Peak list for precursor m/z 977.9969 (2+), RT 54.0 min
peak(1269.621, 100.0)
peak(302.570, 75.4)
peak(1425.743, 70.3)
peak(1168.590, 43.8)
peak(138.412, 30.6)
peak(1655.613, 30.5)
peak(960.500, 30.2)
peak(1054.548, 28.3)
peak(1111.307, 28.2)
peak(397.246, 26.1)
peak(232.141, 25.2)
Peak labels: y(2) at 232.141 | y(10) at 1054.548 | y(12) at 1168.590 | y(13) at 1269.621 | y(15) at 1425.743
Peptide: QSSVQGVTGGSLTTFSVSGR, highly likely
Theoretical neutral mass: 1953.9756 Da
Precursor error: +1.9 ppm
Cleavages seen: 5 of 19
Source protein: Nucleoporin NUP37 (ASPBRDRAFT_112444, A0A1L9V354)
Protein's organism: Aspergillus brasiliensis
Observed mass: 1953.979 Da
Residues whose order the peaks leave open: Q1-Q5, G6-V7, S11-S18, G19-R20

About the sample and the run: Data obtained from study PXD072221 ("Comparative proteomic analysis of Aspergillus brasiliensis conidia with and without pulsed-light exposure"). Sample: Aspergillus brasiliensis CBS 101740. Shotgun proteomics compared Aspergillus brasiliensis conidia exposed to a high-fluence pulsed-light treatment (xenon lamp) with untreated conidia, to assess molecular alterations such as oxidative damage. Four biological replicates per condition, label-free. Digestion was done with trypsin. Instrument: Q Exactive HF.